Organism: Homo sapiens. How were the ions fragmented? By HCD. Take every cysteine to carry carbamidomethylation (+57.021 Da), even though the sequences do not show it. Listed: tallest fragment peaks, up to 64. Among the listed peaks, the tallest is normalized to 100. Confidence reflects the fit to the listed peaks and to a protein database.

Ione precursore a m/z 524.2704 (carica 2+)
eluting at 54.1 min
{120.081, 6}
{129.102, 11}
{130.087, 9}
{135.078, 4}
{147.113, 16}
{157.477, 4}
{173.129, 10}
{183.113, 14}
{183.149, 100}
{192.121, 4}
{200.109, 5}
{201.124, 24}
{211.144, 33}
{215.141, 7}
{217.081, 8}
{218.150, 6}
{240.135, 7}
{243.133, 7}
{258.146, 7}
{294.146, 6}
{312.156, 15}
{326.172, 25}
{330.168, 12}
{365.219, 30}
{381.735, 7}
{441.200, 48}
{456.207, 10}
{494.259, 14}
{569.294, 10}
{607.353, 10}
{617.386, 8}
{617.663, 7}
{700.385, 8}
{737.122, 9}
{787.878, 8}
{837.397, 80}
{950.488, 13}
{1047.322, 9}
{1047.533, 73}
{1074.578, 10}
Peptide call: PLDDIEFAK (0.99)
Modifications: none
Formula: C48H74N10O16
Error: -2.1 ppm
Observed mass: 1046.526 Da
Ions assigned: imm. F 120.081, y1-18 129.102, y1-17 130.087, y1 147.113, a2 183.149, y2-17 201.124, b2 211.144, internal IE-28 215.141, y2 218.150, internal IE 243.133, b3 326.172, y3 365.219, b4 441.200, y4 494.259, y5 607.353, y7 837.397, y8 950.488, precursor 1047.533